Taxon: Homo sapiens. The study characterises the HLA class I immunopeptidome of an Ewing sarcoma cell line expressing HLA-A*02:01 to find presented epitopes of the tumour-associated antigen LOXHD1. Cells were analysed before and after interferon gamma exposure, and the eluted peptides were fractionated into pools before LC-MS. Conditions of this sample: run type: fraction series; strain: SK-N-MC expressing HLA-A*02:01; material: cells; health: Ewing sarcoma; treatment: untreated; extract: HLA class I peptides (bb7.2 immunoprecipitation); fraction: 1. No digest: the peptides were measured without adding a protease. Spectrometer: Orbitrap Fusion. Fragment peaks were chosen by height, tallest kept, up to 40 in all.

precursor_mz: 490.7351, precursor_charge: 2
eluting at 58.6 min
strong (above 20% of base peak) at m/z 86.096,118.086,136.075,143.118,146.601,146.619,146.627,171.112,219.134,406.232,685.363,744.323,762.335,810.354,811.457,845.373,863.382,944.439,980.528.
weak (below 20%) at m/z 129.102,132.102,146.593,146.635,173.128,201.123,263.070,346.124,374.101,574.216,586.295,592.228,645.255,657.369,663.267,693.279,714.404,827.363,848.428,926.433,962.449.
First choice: GLTEDM[+15.9949]VTV
Confidence: confident, 99%
Modified residues: oxidation on M6; Share of listed intensity explained: 58%; Bonds covered: 4 of 8; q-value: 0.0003; Protein match: E3 ubiquitin-protein ligase HUWE1 (HUWE1, Q7Z6Z7); Measured neutral mass: 979.456 Da
Annotated peaks: 118.09 y1, 219.13 y2, 810.35 y7, 171.11 b2, 663.27 b6, 762.34 b7, 863.38 b8, 201.12 y2-H2O, 645.26 b6-H2O, 744.32 b7-H2O, 845.37 b8-H2O, 143.12 a2, 263.07 int DM[+15.9949], 346.12 int TED, 86.10 Imm-L/I